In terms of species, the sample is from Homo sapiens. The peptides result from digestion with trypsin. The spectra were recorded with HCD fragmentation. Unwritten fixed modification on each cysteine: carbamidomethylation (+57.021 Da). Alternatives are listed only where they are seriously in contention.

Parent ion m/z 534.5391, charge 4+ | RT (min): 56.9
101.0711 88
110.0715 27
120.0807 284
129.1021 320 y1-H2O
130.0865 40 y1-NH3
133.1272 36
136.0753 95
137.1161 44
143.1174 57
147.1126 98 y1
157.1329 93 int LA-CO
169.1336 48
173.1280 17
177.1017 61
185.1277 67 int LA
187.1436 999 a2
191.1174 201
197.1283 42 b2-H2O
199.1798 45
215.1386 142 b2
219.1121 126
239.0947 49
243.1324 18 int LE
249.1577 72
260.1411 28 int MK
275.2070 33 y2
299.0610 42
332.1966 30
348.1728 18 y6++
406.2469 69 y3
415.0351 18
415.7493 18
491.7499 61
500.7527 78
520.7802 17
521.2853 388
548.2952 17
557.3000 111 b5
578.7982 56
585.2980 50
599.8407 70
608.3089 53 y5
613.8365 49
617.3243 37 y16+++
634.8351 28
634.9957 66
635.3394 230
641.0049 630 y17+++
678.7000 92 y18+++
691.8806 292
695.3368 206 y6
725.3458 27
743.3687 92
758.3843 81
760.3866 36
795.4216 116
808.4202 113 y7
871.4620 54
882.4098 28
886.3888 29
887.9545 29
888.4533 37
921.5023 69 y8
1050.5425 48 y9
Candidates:
  TLADRLEGTKELLSSDMKK [99%]
Modifications: none
Elemental formula: C90H159N25O32S
Calculated monoisotopic mass: 2134.1304 Da
Mass error: -1.4 ppm
Share of listed intensity explained: 50%
Backbone bonds with an ion: 12 of 18
Protein match: Ribosomal oxygenase 2 (RIOX2, Q8IUF8)
Protein positions: 314-332
Measured neutral mass: 2134.127 Da